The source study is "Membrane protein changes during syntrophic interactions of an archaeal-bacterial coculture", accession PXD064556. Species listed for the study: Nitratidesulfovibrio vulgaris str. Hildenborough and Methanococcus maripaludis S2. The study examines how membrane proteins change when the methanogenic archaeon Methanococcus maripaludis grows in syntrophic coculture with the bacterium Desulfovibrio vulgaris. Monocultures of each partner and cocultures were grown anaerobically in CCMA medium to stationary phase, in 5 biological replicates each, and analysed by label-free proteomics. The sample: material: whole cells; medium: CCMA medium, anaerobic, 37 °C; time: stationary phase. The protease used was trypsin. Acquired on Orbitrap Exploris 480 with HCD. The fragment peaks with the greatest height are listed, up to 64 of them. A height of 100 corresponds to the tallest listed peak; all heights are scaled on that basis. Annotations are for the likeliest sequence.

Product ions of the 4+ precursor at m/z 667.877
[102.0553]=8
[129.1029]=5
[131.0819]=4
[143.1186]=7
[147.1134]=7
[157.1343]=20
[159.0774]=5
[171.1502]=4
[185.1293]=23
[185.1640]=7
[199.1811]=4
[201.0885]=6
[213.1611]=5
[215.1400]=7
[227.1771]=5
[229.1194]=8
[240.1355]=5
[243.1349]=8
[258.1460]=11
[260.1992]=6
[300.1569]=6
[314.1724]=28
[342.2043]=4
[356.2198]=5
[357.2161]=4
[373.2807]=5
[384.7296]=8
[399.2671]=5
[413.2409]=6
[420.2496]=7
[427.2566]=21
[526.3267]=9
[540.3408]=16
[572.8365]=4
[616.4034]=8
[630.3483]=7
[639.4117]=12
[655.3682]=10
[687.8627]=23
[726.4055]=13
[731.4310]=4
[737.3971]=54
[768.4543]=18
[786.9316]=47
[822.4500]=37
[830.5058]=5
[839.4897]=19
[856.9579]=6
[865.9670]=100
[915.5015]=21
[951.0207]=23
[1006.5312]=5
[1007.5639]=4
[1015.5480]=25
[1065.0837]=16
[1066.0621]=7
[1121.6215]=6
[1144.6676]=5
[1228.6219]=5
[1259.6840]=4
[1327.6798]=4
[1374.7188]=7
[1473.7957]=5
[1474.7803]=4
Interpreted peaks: 147.1134: y1 +K, 260.1992: y2 +I, 373.2807: y3 +L, 616.4034: y5 +KD, 731.4310: y6 +D, 830.5058: y7 +V, 1144.6676: y10 +EGK, 572.8365: y10^2+, 1259.6840: y11 +D, 630.3483: y11^2+, 1374.7188: y12 +D, 687.8627: y12^2+, 1473.7957: y13 +V, 737.3971: y13^2+, 786.9316: y14^2+ +V, 822.4500: y15^2+ +A, 865.9670: y16^2+ +S, 915.5015: y17^2+ +V, 951.0207: y18^2+ +A, 1015.5480: y19^2+ +E, 1065.0837: y20^2+ +V, 1121.6215: y21^2+ +I, 185.1293: b2 +LA, 314.1724: b3 +E, 427.2566: b4 +I, 540.3408: b5 +I, 639.4117: b6 +V, 768.4543: b7 +E, 839.4897: b8 +A, 129.1029: y1-H2O, 357.2161: y6-H2O^2+, 856.9579: y16-H2O^2+, 1006.5312: y19-H2O^2+, 157.1343: a2, 131.0819: internal SA-CO, 159.0774: internal SA, 185.1640: internal IV-CO, 199.1811: internal II-CO, 201.0885: internal AE, 213.1611: internal IV, 215.1400: internal EI-CO, 227.1771: internal II, 229.1194: internal VE, 240.1355: internal AVS-H2O, 243.1349: internal EI, 258.1460: internal AVS, 300.1569: internal VEA, 342.2043: internal IVE, 356.2198: internal EII, 413.2409: internal IVEA, 102.0553: imm E
Proposed peptide: LAEIIVEAVSAVVDDEGKVDKDLIK (confidence 99%)
PTMs: none; Calculated monoisotopic mass: 2667.4582 Da; Matched intensity: 89%; Measured neutral mass: 2667.479 Da; Order not shown by the fragments: L1-A2, E16-K18, K21-D22